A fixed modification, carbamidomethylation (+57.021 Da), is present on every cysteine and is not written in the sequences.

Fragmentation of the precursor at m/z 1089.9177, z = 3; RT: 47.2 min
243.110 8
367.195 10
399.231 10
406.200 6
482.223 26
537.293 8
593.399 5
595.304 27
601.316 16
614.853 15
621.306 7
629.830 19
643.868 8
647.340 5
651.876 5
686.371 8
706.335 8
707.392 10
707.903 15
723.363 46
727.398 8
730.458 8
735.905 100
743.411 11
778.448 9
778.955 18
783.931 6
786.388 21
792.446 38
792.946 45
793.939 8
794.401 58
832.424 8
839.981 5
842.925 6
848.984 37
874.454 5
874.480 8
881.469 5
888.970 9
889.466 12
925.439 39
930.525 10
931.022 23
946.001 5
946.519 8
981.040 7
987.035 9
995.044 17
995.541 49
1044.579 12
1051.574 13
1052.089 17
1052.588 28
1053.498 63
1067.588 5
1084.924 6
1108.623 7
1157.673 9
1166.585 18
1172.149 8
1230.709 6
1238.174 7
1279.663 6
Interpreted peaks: 367.195 [y3]; 482.223 [y4]; 593.399 [b6]; 595.304 [y5]; 614.853 [b13++]; 706.335 [y6-NH3]; 707.392 [b15++]; 723.363 [y6]; 730.458 [b7]; 735.905 [b16++]; 783.931 [b17-NH3++]; 786.388 [y13++]; 792.446 [b17++]; 792.946 [b17++ 13C]; 794.401 [y7]; 839.981 [b18-H2O++]; 842.925 [y14++]; 848.984 [b18++]; 925.439 [y8]; 930.525 [b19++]; 995.044 [b20++]; 1044.579 [b11]; 1051.574 [b21++]; 1053.498 [y9]; 1166.585 [y10]; 1172.149 [b23++]; 1279.663 [y11]
Assignment: VLPIAVHGDAAIAGQGILYEIIQMAQLDGYK
Match probability: 99%
Could also be: n/a
Modified residues: none
Chemical formula: C149H239N37O43S
Calculated monoisotopic mass: 3266.7373 Da
Bond coverage: 18 of 30
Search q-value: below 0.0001
Neutral mass: 3266.731 Da

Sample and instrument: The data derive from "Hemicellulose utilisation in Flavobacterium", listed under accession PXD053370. Source species: Flavobacterium sp. F52. The sample: strain: DSM2064 (UW101); material: whole cells; medium: minimal A medium with xyloglucan. The protein sample was treated with trypsin for digestion. The mass spectrometer was Orbitrap Fusion.